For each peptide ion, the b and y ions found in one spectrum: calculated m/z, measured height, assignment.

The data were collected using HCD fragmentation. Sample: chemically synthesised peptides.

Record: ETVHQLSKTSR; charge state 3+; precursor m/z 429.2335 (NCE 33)
> 175.119 <230> <y(1)>
> 231.098 <60> <b(2)>
> 246.150 <40> <y(4)++>
> 262.151 <220> <y(2)>
> 289.666 <70> <y(5)++>
> 346.208 <50> <y(6)++>
> 363.199 <999> <y(3)>
> 410.238 <110> <y(7)++>
> 467.225 <90> <b(4)>
> 478.767 <889> <y(8)++>
> 491.294 <370> <y(4)>
> 528.301 <170> <y(9)++>
> 578.326 <559> <y(5)>
> 578.825 <50> <y(10)++>
> 595.283 <30> <b(5)>
> 691.410 <410> <y(6)>
> 819.468 <480> <y(7)>
> 956.527 <40> <y(8)>

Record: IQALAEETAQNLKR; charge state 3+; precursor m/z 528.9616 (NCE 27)
> 175.119 <30> <y(1)>
> 242.150 <230> <b(2)>
> 303.214 <10> <y(2)>
> 313.187 <90> <b(3)>
> 415.746 <20> <y(7)++>
> 480.267 <40> <y(8)++>
> 530.341 <20> <y(4)>
> 544.788 <80> <y(9)++>
> 580.307 <240> <y(10)++>
> 636.849 <190> <y(11)++>
> 658.399 <30> <y(5)>
> 672.367 <999> <y(12)++>
> 729.437 <40> <y(6)>
> 736.397 <180> <y(13)++>
> 830.484 <40> <y(7)>
> 959.527 <30> <y(8)>
> 1088.569 <20> <y(9)>
> 1159.607 <20> <y(10)>

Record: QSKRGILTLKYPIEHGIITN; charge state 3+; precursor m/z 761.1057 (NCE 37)
> 133.061 <999> <y(1)>
> 216.098 <220> <b(2)>
> 234.108 <869> <y(2)>
> 335.703 <40> <b(6)++>
> 347.193 <70> <y(3)>
> 442.769 <110> <b(8)++>
> 499.311 <100> <b(9)++>
> 500.294 <130> <b(4)>
> 557.315 <90> <b(5)>
> 563.359 <210> <b(10)++>
> 644.890 <559> <b(11)++>
> 654.357 <210> <y(6)>
> 670.399 <220> <b(6)>
> 693.417 <90> <b(12)++>
> 749.959 <60> <b(13)++>
> 783.484 <280> <b(7)>
> 806.459 <90> <y(14)++>
> 814.480 <190> <b(14)++>
> 883.010 <90> <b(15)++>
> 884.531 <240> <b(8)>
> 911.520 <300> <b(16)++>
> 968.062 <130> <b(17)++>
> 993.536 <260> <y(9)>
> 997.615 <569> <b(9)>
> 1125.710 <300> <b(10)>
> 1156.600 <90> <y(10)>
> 1288.774 <120> <b(11)>

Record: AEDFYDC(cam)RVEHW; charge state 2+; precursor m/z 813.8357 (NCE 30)
> 201.087 <450> <b(2)>
> 205.097 <200> <y(1)>
> 316.114 <999> <b(3)>
> 342.156 <729> <y(2)>
> 443.703 <100> <y(6)++>
> 463.182 <110> <b(4)>
> 471.199 <120> <y(3)>
> 501.217 <40> <y(7)++>
> 570.267 <70> <y(4)>
> 582.748 <100> <y(8)++>
> 626.246 <40> <b(5)>
> 656.282 <460> <y(9)++>
> 711.791 <589> <b(11)++>
> 713.796 <330> <y(10)++>
> 726.368 <90> <y(5)>
> 741.273 <60> <b(6)>
> 778.317 <160> <y(11)++>
> 886.399 <569> <y(6)>
> 1001.426 <529> <y(7)>
> 1057.404 <140> <b(8)>
> 1156.473 <130> <b(9)>
> 1164.489 <609> <y(8)>
> 1285.515 <899> <b(10)>
> 1311.557 <150> <y(9)>
> 1422.574 <140> <b(11)>
> 1426.584 <240> <y(10)>

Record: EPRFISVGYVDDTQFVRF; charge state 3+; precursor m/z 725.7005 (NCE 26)
> 166.086 <263> <y(1)>
> 322.187 <394> <y(2)>
> 399.219 <26> <y(6)++>
> 421.256 <184> <y(3)>
> 443.743 <105> <b(8)++>
> 525.274 <263> <b(9)++>
> 563.780 <79> <y(9)++>
> 568.324 <342> <y(4)>
> 574.809 <79> <b(10)++>
> 632.322 <79> <b(11)++>
> 643.356 <158> <b(5)>
> 645.312 <53> <y(10)++>
> 696.383 <210> <y(5)>
> 730.388 <105> <b(6)>
> 740.359 <79> <b(13)++>
> 797.430 <210> <y(6)>
> 804.389 <53> <b(14)++>
> 829.457 <184> <b(7)>
> 877.923 <53> <b(15)++>
> 886.478 <447> <b(8)>
> 912.457 <289> <y(7)>
> 927.457 <26> <b(16)++>
> 1005.508 <53> <b(17)++>
> 1027.484 <999> <y(8)>
> 1049.542 <500> <b(9)>
> 1126.553 <289> <y(9)>
> 1148.610 <79> <b(10)>
> 1346.638 <79> <y(11)>